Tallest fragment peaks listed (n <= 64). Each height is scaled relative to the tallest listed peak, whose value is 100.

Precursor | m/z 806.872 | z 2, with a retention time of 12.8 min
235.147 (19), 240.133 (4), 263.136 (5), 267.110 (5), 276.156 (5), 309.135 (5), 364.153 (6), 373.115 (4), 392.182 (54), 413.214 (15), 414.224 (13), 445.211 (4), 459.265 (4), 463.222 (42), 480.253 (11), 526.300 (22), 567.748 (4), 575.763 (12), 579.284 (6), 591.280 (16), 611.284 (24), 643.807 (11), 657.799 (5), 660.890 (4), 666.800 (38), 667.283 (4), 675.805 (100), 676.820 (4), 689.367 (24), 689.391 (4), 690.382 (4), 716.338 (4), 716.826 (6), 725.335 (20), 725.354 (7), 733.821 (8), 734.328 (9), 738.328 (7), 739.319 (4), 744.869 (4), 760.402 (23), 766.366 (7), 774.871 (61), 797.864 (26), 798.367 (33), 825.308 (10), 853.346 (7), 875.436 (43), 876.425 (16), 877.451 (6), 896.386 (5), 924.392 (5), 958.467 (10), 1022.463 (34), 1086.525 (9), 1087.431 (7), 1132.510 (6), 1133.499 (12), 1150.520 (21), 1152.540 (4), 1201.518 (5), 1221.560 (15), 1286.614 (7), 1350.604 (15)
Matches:
1) YVEAQM(ox)DAYLHEK, almost certain
Chemical formula: C71H105N17O24S; Calculated monoisotopic mass: 1611.7239 Da; Cleavages seen: 12 of 12; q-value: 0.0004
What each peak is: {"y(2)": 276.156, "y(3)": 413.214, "y(4)": 526.300, "y(5)": 689.367, "y(6)": 760.402, "y(7)": 875.436, "y(8)": 1022.463, "y(9)": 1150.520, "y(9)^2": 575.763, "y(10)": 1221.560, "y(10)^2": 611.284, "y(11)": 1350.604, "y(11)^2": 675.805, "y(12)^2": 725.335, "b(2)": 263.136, "b(3)": 392.182, "b(4)": 463.222, "b(5)": 591.280, "b(7)": 853.346, "b(8)": 924.392, "b(9)": 1087.431, "b(12)^2": 733.821, "y(8)-CH4SO": 958.467, "y(9)-CH4SO": 1086.525, "y(9)-H2O": 1132.510, "y(9)-NH3": 1133.499, "y(10)-CH4SO^2": 579.284, "y(11)-CH4SO^2": 643.807, "y(11)-H2O^2": 666.800, "y(11)-NH3^2": 667.283, "y(12)-H2O^2": 716.338, "y(12)-NH3^2": 716.826, "b(4)-H2O": 445.211, "a(2)": 235.147, "a(8)": 896.386, "precursor-CH4SO^2": 774.871, "precursor-H2O^2": 797.864, "precursor-NH3^2": 798.367, "internal HE": 267.110, "b(12)^2 13C": 734.328}

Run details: Species listed for the study: Pichia kudriavzevii and Pichia kluyveri. Experimental condition: material: cells from culture; treatment: mono-culture. Digestion protease: trypsin. Analysis was carried out on timsTOF Pro.